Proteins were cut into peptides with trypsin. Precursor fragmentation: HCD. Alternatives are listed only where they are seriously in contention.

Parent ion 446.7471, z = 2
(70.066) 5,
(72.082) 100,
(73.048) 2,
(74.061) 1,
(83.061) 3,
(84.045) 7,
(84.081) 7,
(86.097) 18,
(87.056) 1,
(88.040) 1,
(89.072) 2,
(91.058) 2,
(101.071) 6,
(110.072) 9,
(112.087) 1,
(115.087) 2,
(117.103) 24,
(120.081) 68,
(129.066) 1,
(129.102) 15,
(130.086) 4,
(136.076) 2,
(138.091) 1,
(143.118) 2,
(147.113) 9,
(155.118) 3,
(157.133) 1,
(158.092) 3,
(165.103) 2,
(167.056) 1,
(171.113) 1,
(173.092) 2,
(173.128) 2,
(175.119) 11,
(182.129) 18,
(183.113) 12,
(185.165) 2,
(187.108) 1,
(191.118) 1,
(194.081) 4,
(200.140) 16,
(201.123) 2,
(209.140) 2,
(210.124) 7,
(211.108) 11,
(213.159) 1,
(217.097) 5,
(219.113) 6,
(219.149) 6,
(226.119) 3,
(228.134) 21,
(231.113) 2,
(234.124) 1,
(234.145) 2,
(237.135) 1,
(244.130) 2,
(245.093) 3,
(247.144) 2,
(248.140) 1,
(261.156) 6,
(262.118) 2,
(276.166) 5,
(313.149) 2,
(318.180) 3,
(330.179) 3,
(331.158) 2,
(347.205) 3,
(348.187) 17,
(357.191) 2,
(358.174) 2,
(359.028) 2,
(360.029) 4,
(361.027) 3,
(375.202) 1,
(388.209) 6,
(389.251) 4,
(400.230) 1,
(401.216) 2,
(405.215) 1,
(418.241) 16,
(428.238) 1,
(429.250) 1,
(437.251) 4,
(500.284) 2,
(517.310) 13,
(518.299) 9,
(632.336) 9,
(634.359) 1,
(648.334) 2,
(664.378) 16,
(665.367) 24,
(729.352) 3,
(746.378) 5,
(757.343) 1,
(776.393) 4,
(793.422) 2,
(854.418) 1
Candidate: VQFAVSNK
Match confidence: 99%
Next best: n/a
Calculated mass: 891.4814 Da
Explained intensity: 61%
Backbone bonds with an ion: 6 of 7
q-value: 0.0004
Precursor neutral mass: 891.480 Da
Order not fixed by the main ion series: A4-V5
Fragment matches: {"immonium V": 72.08, "immonium F": 120.08, "y6": 665.37, "b2": 228.13, "y3": 348.19, "a2": 200.14, "y1-H2O": 129.10, "b2-NH3": 211.11, "b6": 632.34, "y5": 518.30, "y1": 147.11, "b2-H2O": 210.12, "immonium K-NH3": 84.08, "immonium Q-NH3": 84.05, "y2": 261.16, "immonium Q": 101.07, "internal FA": 219.11, "y7-H2O++": 388.21, "b7": 746.38, "y1-NH3": 130.09, "y7-NH3": 776.39, "a3": 347.21, "b7-NH3": 729.35, "y3-H2O": 330.18, "internal FAV": 318.18, "y3-NH3": 331.16, "b3-NH3": 358.17, "internal AV-CO": 143.12, "y7": 793.42, "b3-H2O": 357.19, "y2-NH3": 244.13, "y5-H2O": 500.28, "y6-NH3": 648.33, "internal FA-CO": 191.12, "internal VS": 187.11, "immonium N": 87.06, "y4-H2O": 429.25, "internal FAVS": 405.22, "b3": 375.20, "internal AV": 171.11}